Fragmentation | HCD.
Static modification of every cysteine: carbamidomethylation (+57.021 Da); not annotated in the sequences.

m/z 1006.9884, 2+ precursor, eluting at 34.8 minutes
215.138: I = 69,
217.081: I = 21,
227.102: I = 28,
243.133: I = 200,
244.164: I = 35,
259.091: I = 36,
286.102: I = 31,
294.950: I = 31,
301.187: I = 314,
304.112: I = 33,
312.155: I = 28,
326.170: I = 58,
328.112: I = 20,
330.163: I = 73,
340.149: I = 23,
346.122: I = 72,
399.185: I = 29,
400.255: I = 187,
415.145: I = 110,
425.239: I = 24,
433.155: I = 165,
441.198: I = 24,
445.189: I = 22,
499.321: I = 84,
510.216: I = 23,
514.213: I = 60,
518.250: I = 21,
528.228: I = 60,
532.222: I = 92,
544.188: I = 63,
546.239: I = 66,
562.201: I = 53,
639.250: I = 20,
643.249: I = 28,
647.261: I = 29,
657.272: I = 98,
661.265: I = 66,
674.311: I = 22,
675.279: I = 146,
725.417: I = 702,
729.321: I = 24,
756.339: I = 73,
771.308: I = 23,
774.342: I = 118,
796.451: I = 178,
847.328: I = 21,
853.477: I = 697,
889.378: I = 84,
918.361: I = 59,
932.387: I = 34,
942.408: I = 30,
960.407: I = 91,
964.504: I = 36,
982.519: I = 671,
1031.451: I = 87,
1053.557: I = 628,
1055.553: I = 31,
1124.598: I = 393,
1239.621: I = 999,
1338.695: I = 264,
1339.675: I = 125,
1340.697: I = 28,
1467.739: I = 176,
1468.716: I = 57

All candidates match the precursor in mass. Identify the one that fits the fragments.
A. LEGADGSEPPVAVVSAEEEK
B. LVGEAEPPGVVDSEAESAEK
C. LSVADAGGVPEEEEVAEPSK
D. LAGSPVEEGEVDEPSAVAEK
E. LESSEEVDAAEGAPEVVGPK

Answer: E
b and y ions matched: 1 for A, 0 for B, 0 for C, 0 for D and 21 for E.

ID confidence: confident
Identified fragments:
244.16: y2
301.19: y3
400.26: y4
499.32: y5
725.42: y7
796.45: y8
853.48: y9
982.52: y10
1053.56: y11
1124.60: y12
1239.62: y13
1338.70: y14
1467.74: y15
243.13: b2
330.16: b3
546.24: b5
675.28: b6
774.34: b7
889.38: b8
960.41: b9
1031.45: b10
964.50: y10-H2O
312.16: b3-H2O
399.19: b4-H2O
528.23: b5-H2O
657.27: b6-H2O
756.34: b7-H2O
942.41: b9-H2O
215.14: a2
217.08: internal ES
227.10: internal PE
259.09: internal EE
286.10: internal ESS-H2O
304.11: internal ESS
326.17: internal PEV
328.11: internal SEE-H2O
346.12: internal SEE
425.24: internal PEVV
433.16: internal ESSE
445.19: internal SEEV